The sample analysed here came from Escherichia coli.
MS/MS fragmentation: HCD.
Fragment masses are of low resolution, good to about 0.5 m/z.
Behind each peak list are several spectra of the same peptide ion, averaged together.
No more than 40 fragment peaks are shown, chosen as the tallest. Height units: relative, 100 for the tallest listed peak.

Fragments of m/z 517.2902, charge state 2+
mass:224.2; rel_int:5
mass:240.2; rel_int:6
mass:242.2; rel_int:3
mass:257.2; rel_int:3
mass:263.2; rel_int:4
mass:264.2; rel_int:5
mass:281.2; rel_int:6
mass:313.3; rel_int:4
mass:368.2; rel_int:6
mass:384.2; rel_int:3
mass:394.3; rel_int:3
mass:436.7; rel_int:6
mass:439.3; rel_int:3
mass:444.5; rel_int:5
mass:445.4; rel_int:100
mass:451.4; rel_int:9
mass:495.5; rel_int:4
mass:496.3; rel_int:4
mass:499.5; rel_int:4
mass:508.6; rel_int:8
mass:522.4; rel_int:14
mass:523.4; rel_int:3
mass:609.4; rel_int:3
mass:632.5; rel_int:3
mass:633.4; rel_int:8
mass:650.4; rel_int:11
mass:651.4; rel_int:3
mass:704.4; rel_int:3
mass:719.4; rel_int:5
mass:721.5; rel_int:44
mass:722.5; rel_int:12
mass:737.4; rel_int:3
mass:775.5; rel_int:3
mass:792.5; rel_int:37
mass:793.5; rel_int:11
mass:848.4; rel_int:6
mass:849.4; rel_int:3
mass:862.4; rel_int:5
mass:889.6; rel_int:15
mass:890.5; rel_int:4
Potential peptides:
1. GSPAAQAGL[+6.0201]QK	high
Modifications: a heavy SILAC label on L9; Explained intensity: 77%; Cleavages seen: 7 of 10; Protein match: Periplasmic pH-dependent serine endoprotease DegQ (degQ, P39099); Residues: 400-410; Order not shown by the fragments: G1-S2, L9-K11
Fragment assignments:
224.2  b3-H2O
242.2  b3
257.2  y2-H2O
313.3  b4
384.2  b5
394.3  y3
445.4  y9 2+
451.4  y4
522.4  y5
523.4  y5 isotope
633.4  y6-NH3
650.4  y6
651.4  y6 isotope
704.4  y7-NH3
721.5  y7
722.5  y7 isotope
775.5  y8-NH3
792.5  y8
793.5  y8 isotope
889.6  y9
890.5  y9 isotope